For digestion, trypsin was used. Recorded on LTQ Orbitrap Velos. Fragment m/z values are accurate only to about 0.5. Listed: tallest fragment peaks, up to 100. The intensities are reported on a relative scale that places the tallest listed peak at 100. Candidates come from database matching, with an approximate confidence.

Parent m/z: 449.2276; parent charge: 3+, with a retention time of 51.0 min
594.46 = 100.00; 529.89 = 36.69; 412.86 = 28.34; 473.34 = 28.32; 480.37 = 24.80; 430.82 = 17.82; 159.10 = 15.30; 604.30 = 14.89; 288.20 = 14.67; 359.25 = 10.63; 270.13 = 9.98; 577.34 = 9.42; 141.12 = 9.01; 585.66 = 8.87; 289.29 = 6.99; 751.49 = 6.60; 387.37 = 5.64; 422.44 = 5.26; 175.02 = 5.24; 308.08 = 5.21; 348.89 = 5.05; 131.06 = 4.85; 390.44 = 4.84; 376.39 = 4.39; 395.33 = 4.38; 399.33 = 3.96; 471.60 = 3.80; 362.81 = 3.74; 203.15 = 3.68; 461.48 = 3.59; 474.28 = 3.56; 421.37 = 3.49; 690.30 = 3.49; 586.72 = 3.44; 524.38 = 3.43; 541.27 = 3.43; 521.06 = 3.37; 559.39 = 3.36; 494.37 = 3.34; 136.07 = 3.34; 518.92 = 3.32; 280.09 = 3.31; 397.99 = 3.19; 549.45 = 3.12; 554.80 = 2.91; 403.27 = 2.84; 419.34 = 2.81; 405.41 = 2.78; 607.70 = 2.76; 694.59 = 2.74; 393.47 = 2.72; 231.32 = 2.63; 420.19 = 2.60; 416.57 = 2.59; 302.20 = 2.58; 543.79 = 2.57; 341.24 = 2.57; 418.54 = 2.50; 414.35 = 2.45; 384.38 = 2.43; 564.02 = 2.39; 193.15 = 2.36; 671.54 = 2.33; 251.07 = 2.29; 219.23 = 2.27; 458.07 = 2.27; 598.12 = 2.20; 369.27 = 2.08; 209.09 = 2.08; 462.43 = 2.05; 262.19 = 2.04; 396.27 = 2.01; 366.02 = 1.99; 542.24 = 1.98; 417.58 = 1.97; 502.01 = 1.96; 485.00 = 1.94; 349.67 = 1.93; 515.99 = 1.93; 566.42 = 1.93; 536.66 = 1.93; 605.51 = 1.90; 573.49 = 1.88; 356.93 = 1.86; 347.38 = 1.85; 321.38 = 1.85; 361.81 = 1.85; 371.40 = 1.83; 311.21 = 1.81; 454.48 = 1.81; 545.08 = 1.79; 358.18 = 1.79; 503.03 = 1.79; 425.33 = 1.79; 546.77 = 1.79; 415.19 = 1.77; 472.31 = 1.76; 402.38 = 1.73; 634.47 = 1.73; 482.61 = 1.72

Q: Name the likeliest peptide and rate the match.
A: GTEVAHFMNALR (high)

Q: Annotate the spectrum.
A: 288.20 is y2; 359.25 is y3; 473.34 is y4; 604.30 is y5; 751.49 is y6; 480.37 is y8++; 594.46 is y10++; 159.10 is b2; 141.12 is b2-H2O; 270.13 is b3-H2O; 131.06 is a2; 529.89 is b10++ or y9++; 577.34 is b11-H2O++ or b6-H2O; 474.28 is y4 13C

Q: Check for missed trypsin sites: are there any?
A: No.